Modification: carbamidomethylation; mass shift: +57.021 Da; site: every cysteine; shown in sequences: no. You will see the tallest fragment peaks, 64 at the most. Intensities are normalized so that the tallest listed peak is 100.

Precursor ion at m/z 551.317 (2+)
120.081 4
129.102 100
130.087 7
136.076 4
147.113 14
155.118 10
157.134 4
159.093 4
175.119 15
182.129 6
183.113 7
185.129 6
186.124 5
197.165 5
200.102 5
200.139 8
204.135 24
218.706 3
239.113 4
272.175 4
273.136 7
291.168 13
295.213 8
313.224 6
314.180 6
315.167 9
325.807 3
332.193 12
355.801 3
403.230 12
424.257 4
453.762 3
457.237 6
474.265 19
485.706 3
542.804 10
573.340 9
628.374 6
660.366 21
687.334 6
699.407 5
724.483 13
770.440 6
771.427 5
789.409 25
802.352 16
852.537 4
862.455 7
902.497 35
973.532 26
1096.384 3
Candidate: KAIESVAAQGK 99%
Calculated mass: 1100.6190 Da | Explained intensity: 74% | Backbone bonds with an ion: 10 of 10 | Order not fixed by the main ion series: none
Fragment assignments: y_1-H2O 129.10; y_9 902.50; y_10 973.53; y_8 789.41; y_2 204.14; y_7 660.37; y_5 474.27; y_1 147.11; y_4 403.23; y_3 332.19; precursor-NH3^2 542.80; y_6 573.34; y_3-NH3 315.17; b_2 200.14; b_3-H2O 295.21; y_1-NH3 130.09; b_2-NH3 183.11; int. AI 185.13; b_8 770.44; y_3-H2O 314.18; y_5-NH3 457.24; b_6 628.37; b_2-H2O 182.13; b_3 313.22; y_2-H2O 186.12; b_7 699.41; int. AQ 200.10; int. AI-CO 157.13; b_4-H2O 424.26

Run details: Proteolytic enzyme: trypsin. Source instrument: Q Exactive HF.